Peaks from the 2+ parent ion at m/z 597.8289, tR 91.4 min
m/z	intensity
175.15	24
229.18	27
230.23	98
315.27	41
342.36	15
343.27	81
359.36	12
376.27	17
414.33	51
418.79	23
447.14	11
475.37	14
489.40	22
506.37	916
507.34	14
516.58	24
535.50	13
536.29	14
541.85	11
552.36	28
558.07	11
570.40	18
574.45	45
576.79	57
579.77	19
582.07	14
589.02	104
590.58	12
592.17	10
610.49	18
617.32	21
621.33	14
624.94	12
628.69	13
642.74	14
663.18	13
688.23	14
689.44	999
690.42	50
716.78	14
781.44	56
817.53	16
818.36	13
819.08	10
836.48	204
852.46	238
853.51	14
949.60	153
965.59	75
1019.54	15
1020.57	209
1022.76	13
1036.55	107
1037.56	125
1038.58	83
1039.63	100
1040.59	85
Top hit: [TMT6plex]-LAC[Carbamidomethyl]DFLAR
Confidence: 0.99
Also possible: none found
Modified residues: a TMT 6/10/11-plex tag on the N-terminus and carbamidomethylation on C3
Chemical formula: C50[13C]4H88N13[15N]O14S
Matched intensity: 73%
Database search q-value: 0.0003
Source protein: pre-rRNA 2'-O-ribose RNA methyltransferase FTSJ3 (FTSJ3, Q8IY81)
Residues: 143-150
Taxon: Homo sapiens
Peak identities: 175.15 = y1, 229.18 = y2-17, 315.27 = a1, 343.27 = b1, 414.33 = b2, 489.40 = y4-17, 506.37 = y4, 507.34 = y4 13C, 574.45 = b3, 589.02 = precursor-18(2+), 689.44 = b4, 690.42 = b4 13C, 781.44 = y6, 836.48 = b5, 852.46 = y7, 853.51 = y7 13C, 949.60 = b6, 1020.57 = b7

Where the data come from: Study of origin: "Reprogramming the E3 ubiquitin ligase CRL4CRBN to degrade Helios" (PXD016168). The analysed material came from Homo sapiens. The protein sample was treated with trypsin for digestion. Precursors were fragmented using CID; instrument: Orbitrap Fusion Lumos. Expect fragment mass errors of up to 0.5 m/z.